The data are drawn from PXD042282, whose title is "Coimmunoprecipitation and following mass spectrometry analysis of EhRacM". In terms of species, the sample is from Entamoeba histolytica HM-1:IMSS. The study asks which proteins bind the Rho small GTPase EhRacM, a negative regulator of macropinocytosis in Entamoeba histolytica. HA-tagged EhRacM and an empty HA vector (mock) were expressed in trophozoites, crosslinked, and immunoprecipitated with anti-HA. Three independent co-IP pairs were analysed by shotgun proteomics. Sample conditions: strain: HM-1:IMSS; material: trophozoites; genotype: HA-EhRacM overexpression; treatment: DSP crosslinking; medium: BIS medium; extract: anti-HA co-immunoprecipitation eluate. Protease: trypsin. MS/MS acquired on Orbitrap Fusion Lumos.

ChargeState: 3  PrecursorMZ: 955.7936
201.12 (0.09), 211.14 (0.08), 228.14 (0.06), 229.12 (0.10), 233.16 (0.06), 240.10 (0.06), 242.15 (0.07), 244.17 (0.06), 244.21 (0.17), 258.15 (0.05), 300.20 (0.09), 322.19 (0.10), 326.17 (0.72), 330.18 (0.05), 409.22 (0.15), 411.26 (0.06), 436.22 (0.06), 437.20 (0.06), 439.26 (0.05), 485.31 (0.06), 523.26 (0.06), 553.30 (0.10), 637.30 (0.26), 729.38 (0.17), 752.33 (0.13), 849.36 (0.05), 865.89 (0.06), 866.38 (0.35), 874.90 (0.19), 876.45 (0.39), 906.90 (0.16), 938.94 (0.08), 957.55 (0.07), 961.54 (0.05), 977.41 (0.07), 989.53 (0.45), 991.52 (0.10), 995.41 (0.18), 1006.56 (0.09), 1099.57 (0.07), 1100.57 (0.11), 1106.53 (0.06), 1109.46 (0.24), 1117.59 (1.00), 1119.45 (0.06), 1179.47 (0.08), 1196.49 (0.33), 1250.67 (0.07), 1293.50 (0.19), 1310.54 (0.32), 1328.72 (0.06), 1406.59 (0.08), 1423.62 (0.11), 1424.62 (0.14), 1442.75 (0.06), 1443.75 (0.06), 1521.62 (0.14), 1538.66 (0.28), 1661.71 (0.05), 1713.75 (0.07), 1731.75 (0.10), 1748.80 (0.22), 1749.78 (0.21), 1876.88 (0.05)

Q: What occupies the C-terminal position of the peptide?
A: R, arginine.

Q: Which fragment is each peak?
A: 322.19 y2 +FR | 409.22 y3 +S | 523.26 y4 +N | 637.30 y5 +N | 752.33 y6 +D | 866.38 y7 +N | 995.41 y8 +E | 1109.46 y9 +N | 1196.49 y10 +S | 1310.54 y11 +N | 1423.62 y12 +L | 1538.66 y13 +D | 1748.80 y15 +PL | 874.90 y15++ | 485.31 b5 | 729.38 b7 +ED | 876.45 b8 +F | 989.53 b9 +L | 1117.59 b10 +Q | 1442.75 b13 +PLD | 977.41 y8-H2O | 1179.47 y10-NH3 | 1293.50 y11-NH3 | 1406.59 y12-NH3 | 1521.62 y13-NH3 | 1731.75 y15-NH3 | 865.89 y15-H2O++ | 1099.57 b10-H2O | 1100.57 b10-NH3 | 1106.53 b20-NH3++ | 961.54 a9 | 201.12 int. IS | 211.14 int. PL | 228.14 int. LN | 229.12 int. VE | 242.15 int. LQ | 258.15 int. GIS | 326.17 int. PLD | 439.26 int. PLDL | 553.30 int. PLDLN | 1424.62 y12 13C | 1443.75 b13 13C

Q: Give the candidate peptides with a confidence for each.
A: KGISVEDFLQPLDLNSNENDNNSFR
Estimated probability: 99%